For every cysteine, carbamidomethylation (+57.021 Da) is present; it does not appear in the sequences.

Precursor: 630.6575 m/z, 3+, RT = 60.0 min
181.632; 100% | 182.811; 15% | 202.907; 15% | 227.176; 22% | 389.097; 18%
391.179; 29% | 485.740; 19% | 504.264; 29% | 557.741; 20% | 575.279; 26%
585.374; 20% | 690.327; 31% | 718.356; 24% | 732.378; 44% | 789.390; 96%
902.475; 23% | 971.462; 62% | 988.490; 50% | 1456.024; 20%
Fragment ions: {"int LL": 227.176, "y3": 391.179, "y8-H2O^2+": 485.740, "y4": 504.264, "int PPFYNA": 690.327, "b6": 718.356, "y6": 732.378, "b7": 789.390, "b8": 902.475, "y8-NH3": 971.462, "y8": 988.490}
Suggested sequence: VPPFYNAIQQDLLDEK, 0.90
PTMs: none | Chemical formula: C87H132N20O27 | Precursor error: -3.4 ppm | Explained intensity: 65% | Cleavages seen: 6 of 15 | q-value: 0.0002 | Protein: Saccharopepsin (PEP4, P07267) | Measured neutral mass: 1888.951 Da | Peptide ends: one end was not made by the enzyme

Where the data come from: The sample was sourced from Saccharomyces cerevisiae. Sample conditions: strain: BY4741; material: isolated vacuoles; genotype: wild type; time: stationary phase. Proteolytic enzyme: trypsin. Instrument: Orbitrap Eclipse, HCD.